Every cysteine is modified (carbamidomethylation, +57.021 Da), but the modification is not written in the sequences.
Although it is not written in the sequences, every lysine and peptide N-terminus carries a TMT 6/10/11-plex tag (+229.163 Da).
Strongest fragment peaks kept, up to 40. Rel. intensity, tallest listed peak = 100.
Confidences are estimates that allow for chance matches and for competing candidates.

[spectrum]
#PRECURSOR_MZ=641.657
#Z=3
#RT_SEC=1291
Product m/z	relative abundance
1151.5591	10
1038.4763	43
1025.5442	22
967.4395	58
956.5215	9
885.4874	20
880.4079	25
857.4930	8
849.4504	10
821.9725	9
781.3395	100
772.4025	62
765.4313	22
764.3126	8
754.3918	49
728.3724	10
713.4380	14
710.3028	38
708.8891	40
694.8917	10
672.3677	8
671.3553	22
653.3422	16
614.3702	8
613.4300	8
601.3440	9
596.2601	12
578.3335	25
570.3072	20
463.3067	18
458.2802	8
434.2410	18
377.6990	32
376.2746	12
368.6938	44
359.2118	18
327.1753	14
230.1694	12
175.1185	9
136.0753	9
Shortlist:
* EPNTTLASVANCNFR - 99%
Matched intensity: 63%; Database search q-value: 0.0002; Protein match: WSC domain-containing protein (CTHT_0037010, G0S7P0); Protein's organism: Chaetomium thermophilum; Precursor neutral mass: 1921.949 Da; Stretches of unproven order: P2-N3, C12-F14
Assigned peaks:
ion	m/z
y1	175.12
y4	596.26
y5	710.30
y6	781.34
y7	880.41
y8	967.44
y9	1038.48
y10	1151.56
b1	359.21
b3	570.31
b4	671.36
b5	772.40
b6	885.49
b7	956.52
y6-NH3	764.31
b4-H2O	653.34
b5-H2O	754.39
b8-H2O	1025.54
a6	857.49
intact tag	230.17

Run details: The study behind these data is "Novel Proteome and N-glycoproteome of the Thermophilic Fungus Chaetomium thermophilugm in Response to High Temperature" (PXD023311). Material from Thermochaetoides thermophila was analysed. The protease here was trypsin. How were the spectra acquired? On Q Exactive Plus, using HCD.